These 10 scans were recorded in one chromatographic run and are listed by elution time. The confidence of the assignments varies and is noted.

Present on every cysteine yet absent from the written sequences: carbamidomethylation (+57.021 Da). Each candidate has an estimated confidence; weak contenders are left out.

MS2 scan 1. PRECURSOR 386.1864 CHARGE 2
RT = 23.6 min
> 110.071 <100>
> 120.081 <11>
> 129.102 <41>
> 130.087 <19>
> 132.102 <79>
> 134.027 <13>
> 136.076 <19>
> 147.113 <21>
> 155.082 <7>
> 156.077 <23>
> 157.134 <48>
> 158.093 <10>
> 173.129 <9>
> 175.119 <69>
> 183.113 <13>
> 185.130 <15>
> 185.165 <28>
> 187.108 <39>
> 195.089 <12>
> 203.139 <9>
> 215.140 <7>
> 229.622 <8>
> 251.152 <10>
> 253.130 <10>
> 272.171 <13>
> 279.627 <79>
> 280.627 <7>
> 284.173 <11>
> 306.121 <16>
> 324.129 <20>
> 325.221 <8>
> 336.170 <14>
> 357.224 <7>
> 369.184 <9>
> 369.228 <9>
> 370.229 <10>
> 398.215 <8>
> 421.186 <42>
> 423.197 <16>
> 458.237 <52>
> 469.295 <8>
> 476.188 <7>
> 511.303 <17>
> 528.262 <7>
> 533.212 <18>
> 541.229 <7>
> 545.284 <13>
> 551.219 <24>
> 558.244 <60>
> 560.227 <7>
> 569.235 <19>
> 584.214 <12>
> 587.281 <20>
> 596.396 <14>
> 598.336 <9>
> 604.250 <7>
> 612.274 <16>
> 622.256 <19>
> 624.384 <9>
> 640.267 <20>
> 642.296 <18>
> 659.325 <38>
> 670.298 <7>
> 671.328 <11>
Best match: unknown

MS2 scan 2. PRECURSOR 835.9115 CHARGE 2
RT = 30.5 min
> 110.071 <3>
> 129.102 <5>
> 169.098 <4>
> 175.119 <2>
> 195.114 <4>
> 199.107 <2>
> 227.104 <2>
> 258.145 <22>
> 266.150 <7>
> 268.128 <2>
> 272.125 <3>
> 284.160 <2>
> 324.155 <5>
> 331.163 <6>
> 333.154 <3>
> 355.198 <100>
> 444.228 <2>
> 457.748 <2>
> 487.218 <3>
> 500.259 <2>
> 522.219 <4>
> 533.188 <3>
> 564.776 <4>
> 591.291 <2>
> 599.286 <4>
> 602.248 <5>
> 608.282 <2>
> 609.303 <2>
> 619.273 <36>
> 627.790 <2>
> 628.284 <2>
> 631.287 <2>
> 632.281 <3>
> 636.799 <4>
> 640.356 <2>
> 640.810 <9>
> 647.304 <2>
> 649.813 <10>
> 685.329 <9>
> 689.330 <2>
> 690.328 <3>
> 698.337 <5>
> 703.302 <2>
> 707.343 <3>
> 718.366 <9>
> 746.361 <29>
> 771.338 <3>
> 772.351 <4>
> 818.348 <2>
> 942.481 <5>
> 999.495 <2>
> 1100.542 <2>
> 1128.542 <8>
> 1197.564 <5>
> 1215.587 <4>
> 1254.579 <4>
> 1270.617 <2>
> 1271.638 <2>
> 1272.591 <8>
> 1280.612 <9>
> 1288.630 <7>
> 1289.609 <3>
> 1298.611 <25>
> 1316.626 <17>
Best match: VGDVTHHPVGESTPPAA
Probability correct: 0.99
Mods: none; Chemical formula: C72H111N21O25; Mass error: +1.5 ppm; Backbone bonds with an ion: 9 of 16; Protein: Dolichyl-diphosphooligosaccharide--protein glycosyltransferase 48 kDa subunit (ddost, Q6NYS8)
Annotated peaks:
> 110.071 <3> = imm H
> 129.102 <5> = a2+
> 169.098 <4> = internal PA
> 175.119 <2> = ?
> 195.114 <4> = internal PP
> 199.107 <2> = internal TP
> 227.104 <2> = ?
> 258.145 <22> = y3+
> 266.150 <7> = internal PPA
> 268.128 <2> = ?
> 272.125 <3> = b3+
> 284.160 <2> = ?
> 324.155 <5> = ?
> 331.163 <6> = ?
> 333.154 <3> = ?
> 355.198 <100> = y4+
> 444.228 <2> = ?
> 457.748 <2> = ?
> 487.218 <3> = ?
> 500.259 <2> = b10++
> 522.219 <4> = ?
> 533.188 <3> = ?
> 564.776 <4> = b11++
> 591.291 <2> = b6-H2O+
> 599.286 <4> = b12-H2O++
> 602.248 <5> = ?
> 608.282 <2> = ?
> 609.303 <2> = b6+
> 619.273 <36> = ?
> 627.790 <2> = ?
> 628.284 <2> = ?
> 631.287 <2> = ?
> 632.281 <3> = ?
> 636.799 <4> = ?
> 640.356 <2> = ?
> 640.810 <9> = ?
> 647.304 <2> = ?
> 649.813 <10> = b13-H2O++
> 685.329 <9> = ?
> 689.330 <2> = ?
> 690.328 <3> = ?
> 698.337 <5> = b14-H2O++
> 703.302 <2> = ?
> 707.343 <3> = b14++
> 718.366 <9> = a7+
> 746.361 <29> = b7+
> 771.338 <3> = ?
> 772.351 <4> = ?
> 818.348 <2> = ?
> 942.481 <5> = b9+
> 999.495 <2> = b10+
> 1100.542 <2> = ?
> 1128.542 <8> = b11+
> 1197.564 <5> = b12-H2O+
> 1215.587 <4> = b12+
> 1254.579 <4> = ?
> 1270.617 <2> = ?
> 1271.638 <2> = ?
> 1272.591 <8> = ?
> 1280.612 <9> = ?
> 1288.630 <7> = a13+
> 1289.609 <3> = ?
> 1298.611 <25> = b13-H2O+
> 1316.626 <17> = b13+

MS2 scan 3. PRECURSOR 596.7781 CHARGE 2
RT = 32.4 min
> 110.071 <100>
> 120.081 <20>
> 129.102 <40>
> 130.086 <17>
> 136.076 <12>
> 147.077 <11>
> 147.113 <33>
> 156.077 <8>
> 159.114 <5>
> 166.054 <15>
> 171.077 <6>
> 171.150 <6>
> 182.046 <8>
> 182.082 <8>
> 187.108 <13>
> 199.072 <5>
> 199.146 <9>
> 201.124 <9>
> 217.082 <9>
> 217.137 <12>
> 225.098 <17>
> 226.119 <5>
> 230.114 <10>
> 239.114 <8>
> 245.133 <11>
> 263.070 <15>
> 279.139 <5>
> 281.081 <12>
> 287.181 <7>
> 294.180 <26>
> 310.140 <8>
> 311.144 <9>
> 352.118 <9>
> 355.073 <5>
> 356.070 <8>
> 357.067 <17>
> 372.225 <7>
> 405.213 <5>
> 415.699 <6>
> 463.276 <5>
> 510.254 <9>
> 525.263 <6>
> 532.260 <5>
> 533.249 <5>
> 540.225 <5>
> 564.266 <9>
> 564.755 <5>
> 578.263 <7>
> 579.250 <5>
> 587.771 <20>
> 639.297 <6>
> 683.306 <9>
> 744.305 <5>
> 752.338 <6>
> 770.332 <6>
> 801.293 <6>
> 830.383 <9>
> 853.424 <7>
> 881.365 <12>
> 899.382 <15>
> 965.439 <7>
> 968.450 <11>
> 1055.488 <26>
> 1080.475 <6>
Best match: HSDTIESEFK
Probability correct: 0.99
Mods: none; Chemical formula: C51H77N13O20; Mass error: +0.7 ppm; Backbone bonds with an ion: 8 of 9; Protein: Hemopexin (hpx, Q6PHG2)
Annotated peaks:
> 110.071 <100> = imm H
> 120.081 <20> = imm F
> 129.102 <40> = y1-H2O+
> 130.086 <17> = y1-NH3+
> 136.076 <12> = ?
> 147.077 <11> = ?
> 147.113 <33> = y1+
> 156.077 <8> = ?
> 159.114 <5> = ?
> 166.054 <15> = ?
> 171.077 <6> = ?
> 171.150 <6> = ?
> 182.046 <8> = ?
> 182.082 <8> = ?
> 187.108 <13> = ?
> 199.072 <5> = internal DT-H2O
> 199.146 <9> = ?
> 201.124 <9> = ?
> 217.082 <9> = internal DT
> 217.137 <12> = ?
> 225.098 <17> = b2+
> 226.119 <5> = ?
> 230.114 <10> = ?
> 239.114 <8> = ?
> 245.133 <11> = ?
> 263.070 <15> = ?
> 279.139 <5> = ?
> 281.081 <12> = ?
> 287.181 <7> = ?
> 294.180 <26> = y2+
> 310.140 <8> = ?
> 311.144 <9> = y5-H2O++
> 352.118 <9> = ?
> 355.073 <5> = ?
> 356.070 <8> = ?
> 357.067 <17> = ?
> 372.225 <7> = ?
> 405.213 <5> = y3-H2O+
> 415.699 <6> = ?
> 463.276 <5> = ?
> 510.254 <9> = y4+
> 525.263 <6> = ?
> 532.260 <5> = ?
> 533.249 <5> = ?
> 540.225 <5> = ?
> 564.266 <9> = ?
> 564.755 <5> = ?
> 578.263 <7> = ?
> 579.250 <5> = ?
> 587.771 <20> = prec-H2O++
> 639.297 <6> = y5+
> 683.306 <9> = b6+
> 744.305 <5> = ?
> 752.338 <6> = ?
> 770.332 <6> = b7+
> 801.293 <6> = ?
> 830.383 <9> = ?
> 853.424 <7> = y7+
> 881.365 <12> = b8-H2O+
> 899.382 <15> = b8+
> 965.439 <7> = ?
> 968.450 <11> = y8+
> 1055.488 <26> = y9+
> 1080.475 <6> = ?

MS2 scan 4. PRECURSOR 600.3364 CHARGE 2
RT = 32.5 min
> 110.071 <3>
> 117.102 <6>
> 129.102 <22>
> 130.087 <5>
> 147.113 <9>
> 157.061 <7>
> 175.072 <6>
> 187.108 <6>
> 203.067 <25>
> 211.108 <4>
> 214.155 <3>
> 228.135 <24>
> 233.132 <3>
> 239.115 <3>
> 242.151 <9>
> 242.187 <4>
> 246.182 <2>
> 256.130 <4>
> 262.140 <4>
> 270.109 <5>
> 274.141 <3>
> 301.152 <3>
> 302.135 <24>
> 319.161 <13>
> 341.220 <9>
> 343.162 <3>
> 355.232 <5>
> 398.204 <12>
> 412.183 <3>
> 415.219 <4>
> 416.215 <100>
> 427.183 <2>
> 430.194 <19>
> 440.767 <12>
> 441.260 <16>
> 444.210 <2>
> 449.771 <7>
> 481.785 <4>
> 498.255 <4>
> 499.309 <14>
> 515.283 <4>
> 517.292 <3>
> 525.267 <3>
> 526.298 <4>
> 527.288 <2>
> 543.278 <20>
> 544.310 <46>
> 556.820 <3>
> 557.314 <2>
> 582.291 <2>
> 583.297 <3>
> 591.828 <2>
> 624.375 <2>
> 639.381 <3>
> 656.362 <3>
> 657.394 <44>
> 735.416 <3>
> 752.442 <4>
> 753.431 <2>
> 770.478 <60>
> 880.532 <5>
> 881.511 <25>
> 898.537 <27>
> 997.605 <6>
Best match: SDVQLIKPGDK
Probability correct: 0.99
Mods: none; Chemical formula: C52H90N14O18; Mass error: +2.1 ppm; Backbone bonds with an ion: 10 of 10; Protein: Large ribosomal subunit protein uL10 (rplp0, Q9PV90)
Annotated peaks:
> 110.071 <3> = ?
> 117.102 <6> = ?
> 129.102 <22> = y1-H2O+
> 130.087 <5> = y1-NH3+
> 147.113 <9> = y1+
> 157.061 <7> = ?
> 175.072 <6> = a2+
> 187.108 <6> = ?
> 203.067 <25> = b2+
> 211.108 <4> = ?
> 214.155 <3> = internal QL-CO
> 228.135 <24> = internal VQ
> 233.132 <3> = ?
> 239.115 <3> = ?
> 242.151 <9> = internal QL
> 242.187 <4> = internal IK
> 246.182 <2> = ?
> 256.130 <4> = ?
> 262.140 <4> = y2+
> 270.109 <5> = internal PGD
> 274.141 <3> = a3+
> 301.152 <3> = y3-H2O+
> 302.135 <24> = b3+
> 319.161 <13> = y3+
> 341.220 <9> = internal VQL
> 343.162 <3> = internal DVQ
> 355.232 <5> = internal QLI
> 398.204 <12> = y4-H2O+
> 412.183 <3> = b4-H2O+
> 415.219 <4> = ?
> 416.215 <100> = y4+
> 427.183 <2> = ?
> 430.194 <19> = b4+
> 440.767 <12> = y8-H2O++
> 441.260 <16> = b8++
> 444.210 <2> = ?
> 449.771 <7> = y8++
> 481.785 <4> = ?
> 498.255 <4> = ?
> 499.309 <14> = y9++
> 515.283 <4> = a5+
> 517.292 <3> = ?
> 525.267 <3> = b5-H2O+
> 526.298 <4> = y5-H2O+
> 527.288 <2> = b10++
> 543.278 <20> = b5+
> 544.310 <46> = y5+
> 556.820 <3> = y10++
> 557.314 <2> = ?
> 582.291 <2> = ?
> 583.297 <3> = ?
> 591.828 <2> = prec-NH3++
> 624.375 <2> = ?
> 639.381 <3> = y6-H2O+
> 656.362 <3> = b6+
> 657.394 <44> = y6+
> 735.416 <3> = ?
> 752.442 <4> = ?
> 753.431 <2> = ?
> 770.478 <60> = y7+
> 880.532 <5> = y8-H2O+
> 881.511 <25> = b8+
> 898.537 <27> = y8+
> 997.605 <6> = y9+

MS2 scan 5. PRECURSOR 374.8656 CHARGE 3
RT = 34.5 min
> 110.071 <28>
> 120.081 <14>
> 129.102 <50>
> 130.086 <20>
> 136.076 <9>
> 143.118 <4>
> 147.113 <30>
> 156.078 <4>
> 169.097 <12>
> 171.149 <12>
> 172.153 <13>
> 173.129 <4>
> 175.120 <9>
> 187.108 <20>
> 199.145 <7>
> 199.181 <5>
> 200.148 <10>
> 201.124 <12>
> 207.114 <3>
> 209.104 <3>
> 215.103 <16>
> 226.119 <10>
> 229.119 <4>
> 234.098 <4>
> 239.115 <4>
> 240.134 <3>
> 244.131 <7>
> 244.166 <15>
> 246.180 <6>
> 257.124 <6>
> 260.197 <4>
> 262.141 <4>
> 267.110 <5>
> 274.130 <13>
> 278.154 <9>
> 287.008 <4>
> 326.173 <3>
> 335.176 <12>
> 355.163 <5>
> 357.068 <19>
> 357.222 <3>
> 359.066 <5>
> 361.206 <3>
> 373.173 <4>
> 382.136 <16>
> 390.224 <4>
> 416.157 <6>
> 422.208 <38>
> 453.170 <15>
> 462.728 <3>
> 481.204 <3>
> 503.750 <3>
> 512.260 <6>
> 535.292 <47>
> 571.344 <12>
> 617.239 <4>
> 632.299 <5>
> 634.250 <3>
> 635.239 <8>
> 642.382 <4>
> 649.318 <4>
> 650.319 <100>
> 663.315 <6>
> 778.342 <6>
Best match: VDEHAPLDKV
Probability correct: 0.90
Mods: none; Chemical formula: C49H79N13O17; Mass error: +2.9 ppm; Backbone bonds with an ion: 7 of 9; Protein: S-(hydroxymethyl)glutathione dehydrogenase (adh5, Q6NXA6)
Annotated peaks:
> 110.071 <28> = imm H
> 120.081 <14> = ?
> 129.102 <50> = ?
> 130.086 <20> = ?
> 136.076 <9> = ?
> 143.118 <4> = ?
> 147.113 <30> = ?
> 156.078 <4> = ?
> 169.097 <12> = ?
> 171.149 <12> = ?
> 172.153 <13> = ?
> 173.129 <4> = ?
> 175.120 <9> = ?
> 187.108 <20> = a2+
> 199.145 <7> = ?
> 199.181 <5> = ?
> 200.148 <10> = ?
> 201.124 <12> = ?
> 207.114 <3> = ?
> 209.104 <3> = ?
> 215.103 <16> = b2+
> 226.119 <10> = ?
> 229.119 <4> = ?
> 234.098 <4> = ?
> 239.115 <4> = ?
> 240.134 <3> = ?
> 244.131 <7> = ?
> 244.166 <15> = ?
> 246.180 <6> = y2+
> 257.124 <6> = ?
> 260.197 <4> = ?
> 262.141 <4> = ?
> 267.110 <5> = ?
> 274.130 <13> = ?
> 278.154 <9> = ?
> 287.008 <4> = ?
> 326.173 <3> = ?
> 335.176 <12> = ?
> 355.163 <5> = ?
> 357.068 <19> = ?
> 357.222 <3> = ?
> 359.066 <5> = ?
> 361.206 <3> = y3+
> 373.173 <4> = ?
> 382.136 <16> = ?
> 390.224 <4> = y7++
> 416.157 <6> = ?
> 422.208 <38> = ?
> 453.170 <15> = ?
> 462.728 <3> = ?
> 481.204 <3> = b4+
> 503.750 <3> = y9-NH3++
> 512.260 <6> = y9++
> 535.292 <47> = ?
> 571.344 <12> = y5+
> 617.239 <4> = ?
> 632.299 <5> = ?
> 634.250 <3> = ?
> 635.239 <8> = ?
> 642.382 <4> = y6+
> 649.318 <4> = ?
> 650.319 <100> = ?
> 663.315 <6> = ?
> 778.342 <6> = ?

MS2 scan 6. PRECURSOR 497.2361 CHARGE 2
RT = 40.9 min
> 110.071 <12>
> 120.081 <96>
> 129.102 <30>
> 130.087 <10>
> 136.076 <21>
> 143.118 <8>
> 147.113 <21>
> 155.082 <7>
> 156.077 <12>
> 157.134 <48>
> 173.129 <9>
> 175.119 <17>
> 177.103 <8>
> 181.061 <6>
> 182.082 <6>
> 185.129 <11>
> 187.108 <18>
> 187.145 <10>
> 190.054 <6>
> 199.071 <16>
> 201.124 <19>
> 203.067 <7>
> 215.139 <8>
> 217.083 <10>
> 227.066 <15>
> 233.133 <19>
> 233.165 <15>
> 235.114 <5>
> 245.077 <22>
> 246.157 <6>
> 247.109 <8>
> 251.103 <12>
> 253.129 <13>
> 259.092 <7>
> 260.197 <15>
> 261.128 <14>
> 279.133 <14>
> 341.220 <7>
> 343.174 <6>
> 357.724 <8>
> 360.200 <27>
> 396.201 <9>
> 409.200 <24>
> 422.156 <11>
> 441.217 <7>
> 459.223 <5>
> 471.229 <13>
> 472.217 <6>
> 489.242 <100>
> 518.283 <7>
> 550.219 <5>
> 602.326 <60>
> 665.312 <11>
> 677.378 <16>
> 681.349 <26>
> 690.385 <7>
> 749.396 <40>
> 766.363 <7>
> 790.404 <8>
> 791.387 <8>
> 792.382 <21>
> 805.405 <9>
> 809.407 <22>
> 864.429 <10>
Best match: EDFIENAR
Probability correct: 0.99
Mods: none; Chemical formula: C42H64N12O16; Mass error: +1.3 ppm; Backbone bonds with an ion: 7 of 7
Annotated peaks:
> 110.071 <12> = ?
> 120.081 <96> = imm F
> 129.102 <30> = ?
> 130.087 <10> = ?
> 136.076 <21> = ?
> 143.118 <8> = ?
> 147.113 <21> = ?
> 155.082 <7> = ?
> 156.077 <12> = ?
> 157.134 <48> = ?
> 173.129 <9> = ?
> 175.119 <17> = y1+
> 177.103 <8> = ?
> 181.061 <6> = ?
> 182.082 <6> = ?
> 185.129 <11> = ?
> 187.108 <18> = ?
> 187.145 <10> = ?
> 190.054 <6> = ?
> 199.071 <16> = ?
> 201.124 <19> = ?
> 203.067 <7> = ?
> 215.139 <8> = ?
> 217.083 <10> = a2+
> 227.066 <15> = b2-H2O+
> 233.133 <19> = ?
> 233.165 <15> = ?
> 235.114 <5> = ?
> 245.077 <22> = b2+
> 246.157 <6> = y2+
> 247.109 <8> = ?
> 251.103 <12> = ?
> 253.129 <13> = ?
> 259.092 <7> = ?
> 260.197 <15> = ?
> 261.128 <14> = ?
> 279.133 <14> = ?
> 341.220 <7> = ?
> 343.174 <6> = y3-NH3+
> 357.724 <8> = ?
> 360.200 <27> = y3+
> 396.201 <9> = ?
> 409.200 <24> = ?
> 422.156 <11> = ?
> 441.217 <7> = ?
> 459.223 <5> = ?
> 471.229 <13> = y4-H2O+
> 472.217 <6> = y4-NH3+
> 489.242 <100> = y4+
> 518.283 <7> = ?
> 550.219 <5> = ?
> 602.326 <60> = y5+
> 665.312 <11> = ?
> 677.378 <16> = ?
> 681.349 <26> = ?
> 690.385 <7> = ?
> 749.396 <40> = y6+
> 766.363 <7> = ?
> 790.404 <8> = ?
> 791.387 <8> = ?
> 792.382 <21> = ?
> 805.405 <9> = ?
> 809.407 <22> = ?
> 864.429 <10> = y7+

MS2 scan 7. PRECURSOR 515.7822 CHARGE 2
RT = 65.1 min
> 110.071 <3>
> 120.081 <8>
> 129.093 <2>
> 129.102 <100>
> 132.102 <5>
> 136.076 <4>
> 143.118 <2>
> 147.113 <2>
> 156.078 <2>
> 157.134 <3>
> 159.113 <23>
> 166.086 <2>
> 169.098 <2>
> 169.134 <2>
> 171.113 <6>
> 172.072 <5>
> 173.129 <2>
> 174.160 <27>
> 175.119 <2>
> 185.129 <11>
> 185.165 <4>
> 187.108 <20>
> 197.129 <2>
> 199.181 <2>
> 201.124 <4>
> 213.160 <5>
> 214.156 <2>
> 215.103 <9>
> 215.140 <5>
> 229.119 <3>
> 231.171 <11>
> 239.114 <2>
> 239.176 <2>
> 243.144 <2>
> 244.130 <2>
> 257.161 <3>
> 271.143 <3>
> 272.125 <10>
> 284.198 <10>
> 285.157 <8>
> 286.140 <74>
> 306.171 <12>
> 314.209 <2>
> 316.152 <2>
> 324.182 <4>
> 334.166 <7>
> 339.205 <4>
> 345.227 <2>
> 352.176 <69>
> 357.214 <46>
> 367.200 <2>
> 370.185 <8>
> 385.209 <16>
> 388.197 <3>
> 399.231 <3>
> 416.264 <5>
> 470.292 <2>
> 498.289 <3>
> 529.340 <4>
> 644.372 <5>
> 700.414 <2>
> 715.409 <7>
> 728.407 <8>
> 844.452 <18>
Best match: SVEADIAGLR
Probability correct: 0.90
Mods: none; Chemical formula: C43H75N13O16; Mass error: +4.2 ppm; Backbone bonds with an ion: 7 of 9
Annotated peaks:
> 110.071 <3> = ?
> 120.081 <8> = ?
> 129.093 <2> = ?
> 129.102 <100> = ?
> 132.102 <5> = ?
> 136.076 <4> = ?
> 143.118 <2> = ?
> 147.113 <2> = ?
> 156.078 <2> = ?
> 157.134 <3> = ?
> 159.113 <23> = a2+
> 166.086 <2> = ?
> 169.098 <2> = b2-H2O+
> 169.134 <2> = ?
> 171.113 <6> = ?
> 172.072 <5> = ?
> 173.129 <2> = ?
> 174.160 <27> = ?
> 175.119 <2> = y1+
> 185.129 <11> = ?
> 185.165 <4> = ?
> 187.108 <20> = b2+
> 197.129 <2> = ?
> 199.181 <2> = ?
> 201.124 <4> = ?
> 213.160 <5> = ?
> 214.156 <2> = ?
> 215.103 <9> = ?
> 215.140 <5> = ?
> 229.119 <3> = ?
> 231.171 <11> = ?
> 239.114 <2> = ?
> 239.176 <2> = ?
> 243.144 <2> = ?
> 244.130 <2> = ?
> 257.161 <3> = ?
> 271.143 <3> = ?
> 272.125 <10> = ?
> 284.198 <10> = ?
> 285.157 <8> = ?
> 286.140 <74> = ?
> 306.171 <12> = ?
> 314.209 <2> = ?
> 316.152 <2> = b3+
> 324.182 <4> = ?
> 334.166 <7> = ?
> 339.205 <4> = ?
> 345.227 <2> = y3+
> 352.176 <69> = ?
> 357.214 <46> = ?
> 367.200 <2> = ?
> 370.185 <8> = ?
> 385.209 <16> = ?
> 388.197 <3> = ?
> 399.231 <3> = y4-NH3+
> 416.264 <5> = y4+
> 470.292 <2> = ?
> 498.289 <3> = ?
> 529.340 <4> = y5+
> 644.372 <5> = y6+
> 700.414 <2> = ?
> 715.409 <7> = y7+
> 728.407 <8> = ?
> 844.452 <18> = y8+

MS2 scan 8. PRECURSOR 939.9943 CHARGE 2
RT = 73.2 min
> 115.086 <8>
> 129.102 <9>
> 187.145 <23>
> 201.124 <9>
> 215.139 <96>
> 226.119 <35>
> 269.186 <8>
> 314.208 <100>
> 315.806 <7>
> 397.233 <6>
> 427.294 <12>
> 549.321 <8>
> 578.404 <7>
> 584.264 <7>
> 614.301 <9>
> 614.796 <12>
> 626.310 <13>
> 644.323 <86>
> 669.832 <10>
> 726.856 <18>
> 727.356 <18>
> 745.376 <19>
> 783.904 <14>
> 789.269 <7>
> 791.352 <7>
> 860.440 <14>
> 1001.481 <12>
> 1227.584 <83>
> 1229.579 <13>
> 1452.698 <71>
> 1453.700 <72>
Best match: TLVLPQPEGAQTPPDTSK
Probability correct: 0.90
Mods: none; Chemical formula: C82H135N21O29; Mass error: +0.3 ppm; Backbone bonds with an ion: 7 of 17; Protein: Glycine N-methyltransferase (gnmt, Q6P607)
Annotated peaks:
> 115.086 <8> = ?
> 129.102 <9> = y1-H2O+
> 187.145 <23> = a2+
> 201.124 <9> = ?
> 215.139 <96> = b2+
> 226.119 <35> = internal PQ
> 269.186 <8> = ?
> 314.208 <100> = b3+
> 315.806 <7> = ?
> 397.233 <6> = ?
> 427.294 <12> = b4+
> 549.321 <8> = ?
> 578.404 <7> = ?
> 584.264 <7> = internal PEGAQT
> 614.301 <9> = y12++
> 614.796 <12> = ?
> 626.310 <13> = y6-H2O+
> 644.323 <86> = y6+
> 669.832 <10> = ?
> 726.856 <18> = y14++
> 727.356 <18> = y7-H2O+
> 745.376 <19> = y7+
> 783.904 <14> = ?
> 789.269 <7> = ?
> 791.352 <7> = ?
> 860.440 <14> = ?
> 1001.481 <12> = y10+
> 1227.584 <83> = y12+
> 1229.579 <13> = ?
> 1452.698 <71> = y14+
> 1453.700 <72> = y14+ iso1

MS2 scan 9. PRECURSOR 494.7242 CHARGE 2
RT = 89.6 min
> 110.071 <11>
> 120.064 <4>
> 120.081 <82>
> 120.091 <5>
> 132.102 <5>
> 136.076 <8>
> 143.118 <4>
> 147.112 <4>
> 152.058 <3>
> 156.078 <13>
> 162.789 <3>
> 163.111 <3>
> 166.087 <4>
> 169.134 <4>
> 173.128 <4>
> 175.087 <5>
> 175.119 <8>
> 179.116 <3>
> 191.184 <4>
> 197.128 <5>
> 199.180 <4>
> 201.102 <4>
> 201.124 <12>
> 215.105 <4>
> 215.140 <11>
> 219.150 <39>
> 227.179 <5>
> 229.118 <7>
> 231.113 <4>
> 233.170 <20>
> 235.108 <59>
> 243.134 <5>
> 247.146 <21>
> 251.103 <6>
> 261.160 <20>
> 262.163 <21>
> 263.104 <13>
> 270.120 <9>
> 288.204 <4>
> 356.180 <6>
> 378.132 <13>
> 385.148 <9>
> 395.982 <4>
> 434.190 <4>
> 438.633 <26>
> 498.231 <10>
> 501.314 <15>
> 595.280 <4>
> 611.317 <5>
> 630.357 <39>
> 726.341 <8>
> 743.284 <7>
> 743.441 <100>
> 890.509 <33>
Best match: DFDIIDNH
Probability correct: 0.90
Mods: none; Chemical formula: C43H61N11O16; Mass error: +4.1 ppm; Backbone bonds with an ion: 6 of 7; Protein: Filamin-A isoform X1 (flna, A0A8M3AYA1)
Annotated peaks:
> 110.071 <11> = imm H
> 120.064 <4> = ?
> 120.081 <82> = imm F
> 120.091 <5> = ?
> 132.102 <5> = ?
> 136.076 <8> = ?
> 143.118 <4> = ?
> 147.112 <4> = ?
> 152.058 <3> = ?
> 156.078 <13> = y1+
> 162.789 <3> = ?
> 163.111 <3> = ?
> 166.087 <4> = ?
> 169.134 <4> = ?
> 173.128 <4> = ?
> 175.087 <5> = ?
> 175.119 <8> = ?
> 179.116 <3> = ?
> 191.184 <4> = ?
> 197.128 <5> = ?
> 199.180 <4> = ?
> 201.102 <4> = ?
> 201.124 <12> = ?
> 215.105 <4> = ?
> 215.140 <11> = ?
> 219.150 <39> = ?
> 227.179 <5> = ?
> 229.118 <7> = ?
> 231.113 <4> = ?
> 233.170 <20> = ?
> 235.108 <59> = a2+
> 243.134 <5> = ?
> 247.146 <21> = ?
> 251.103 <6> = ?
> 261.160 <20> = ?
> 262.163 <21> = ?
> 263.104 <13> = b2+
> 270.120 <9> = y2+
> 288.204 <4> = ?
> 356.180 <6> = ?
> 378.132 <13> = b3+
> 385.148 <9> = y3+
> 395.982 <4> = ?
> 434.190 <4> = ?
> 438.633 <26> = ?
> 498.231 <10> = y4+
> 501.314 <15> = ?
> 595.280 <4> = ?
> 611.317 <5> = y5+
> 630.357 <39> = ?
> 726.341 <8> = y6+
> 743.284 <7> = ?
> 743.441 <100> = ?
> 890.509 <33> = ?

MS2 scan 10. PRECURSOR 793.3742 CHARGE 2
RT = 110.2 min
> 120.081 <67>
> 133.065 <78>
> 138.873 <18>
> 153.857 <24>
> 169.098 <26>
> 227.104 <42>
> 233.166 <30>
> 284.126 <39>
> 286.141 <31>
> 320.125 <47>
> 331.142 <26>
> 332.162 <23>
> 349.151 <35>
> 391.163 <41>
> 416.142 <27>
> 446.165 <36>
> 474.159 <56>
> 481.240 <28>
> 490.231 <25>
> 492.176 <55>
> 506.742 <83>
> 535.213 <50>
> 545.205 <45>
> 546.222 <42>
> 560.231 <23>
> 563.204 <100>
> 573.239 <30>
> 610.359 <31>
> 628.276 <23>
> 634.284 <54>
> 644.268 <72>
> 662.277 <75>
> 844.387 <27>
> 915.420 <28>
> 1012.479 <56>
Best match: SSPMAVPGPM[+15.9949]GPMGPR with an M+1 precursor
Probability correct: 0.40
Other contenders: SSPMAVPGPMGPM[+15.9949]GPR with an M+1 precursor [0.15]
Annotated peaks for the leading candidate:
> 120.081 <67> = ?
> 133.065 <78> = ?
> 138.873 <18> = ?
> 153.857 <24> = ?
> 169.098 <26> = ?
> 227.104 <42> = ?
> 233.166 <30> = ?
> 284.126 <39> = ?
> 286.141 <31> = ?
> 320.125 <47> = ?
> 331.142 <26> = ?
> 332.162 <23> = ?
> 349.151 <35> = ?
> 391.163 <41> = ?
> 416.142 <27> = ?
> 446.165 <36> = ?
> 474.159 <56> = ?
> 481.240 <28> = ?
> 490.231 <25> = ?
> 492.176 <55> = ?
> 506.742 <83> = y10++
> 535.213 <50> = ?
> 545.205 <45> = ?
> 546.222 <42> = ?
> 560.231 <23> = ?
> 563.204 <100> = ?
> 573.239 <30> = ?
> 610.359 <31> = ?
> 628.276 <23> = ?
> 634.284 <54> = ?
> 644.268 <72> = ?
> 662.277 <75> = ?
> 844.387 <27> = ?
> 915.420 <28> = y9+
> 1012.479 <56> = y10+

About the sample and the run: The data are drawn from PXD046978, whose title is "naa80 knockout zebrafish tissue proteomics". The sample analysed here came from Danio rerio. Sample details: material: gut; genotype: wild type. Digestion was done with trypsin. Data were collected with HCD fragmentation on Orbitrap Exploris 480.